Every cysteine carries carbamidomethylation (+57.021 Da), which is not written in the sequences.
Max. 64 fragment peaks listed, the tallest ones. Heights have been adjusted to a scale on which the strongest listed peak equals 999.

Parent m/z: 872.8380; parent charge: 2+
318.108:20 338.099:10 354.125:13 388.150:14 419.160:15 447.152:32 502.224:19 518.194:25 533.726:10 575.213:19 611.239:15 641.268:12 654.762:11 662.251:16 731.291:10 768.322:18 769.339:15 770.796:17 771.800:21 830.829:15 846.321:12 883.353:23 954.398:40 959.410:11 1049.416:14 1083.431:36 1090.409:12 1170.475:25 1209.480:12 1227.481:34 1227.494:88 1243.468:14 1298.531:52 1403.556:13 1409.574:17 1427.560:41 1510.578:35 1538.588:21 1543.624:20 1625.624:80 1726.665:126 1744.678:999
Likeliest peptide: MADEAGSEADHEGTHST
Conf.: 0.99
Close rivals: none
Monoisotopic mass: 1743.6642 Da | Mass error: -1.6 ppm | Intensity explained: 80% | Backbone bonds with an ion: 12 of 16 | Measured neutral mass: 1743.661 Da | Termini: one end was not made by the enzyme
Annotated peaks:
mz,ion
318.108,b3
419.160,a4
447.152,b4
502.224,y5
518.194,b5
575.213,b6
662.251,b7
768.322,y7
771.800,y15++
883.353,y8
954.398,y9
1083.431,y10
1170.475,y11
1209.480,y12-H2O
1227.494,y12
1243.468,b12
1298.531,y13
1409.574,y14-H2O
1427.560,y14
1538.588,b15
1625.624,b16
1744.678,parent

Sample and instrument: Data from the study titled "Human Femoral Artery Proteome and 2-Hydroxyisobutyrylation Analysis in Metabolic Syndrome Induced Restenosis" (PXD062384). The biological material was derived from Homo sapiens. Proteolytic enzyme: trypsin. Instrument used: timsTOF Pro. The software merged each recognised isotope cluster into one peak at charge 1.